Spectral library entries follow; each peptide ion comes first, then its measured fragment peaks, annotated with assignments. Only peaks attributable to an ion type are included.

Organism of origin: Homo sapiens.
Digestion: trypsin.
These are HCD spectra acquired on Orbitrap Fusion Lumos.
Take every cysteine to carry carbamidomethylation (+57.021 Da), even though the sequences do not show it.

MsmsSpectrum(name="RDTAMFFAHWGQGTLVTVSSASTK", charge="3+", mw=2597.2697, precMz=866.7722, mz=np.array([879.477, 780.408, 580.293, 201.123, 1150.625, 992.560, 493.261, 679.361, 1335.710, 406.228, 1093.610, 335.191, 761.398, 372.166, 248.160, 659.846, 668.358, 186.086]), intensity=np.array([100, 81, 48, 42, 33, 30, 30, 30, 25, 14, 11, 11, 10, 9, 8, 8, 7, 7]), assignment=["y9", "y8", "y6", "int VT", "y12", "y10", "y5", "y7", "y14", "y4", "y11", "y3", "y15(2+)", "int WGQ", "y2", "y14-NH3(2+)", "y14(2+)", "int GQ"])
Conf.: high, 90%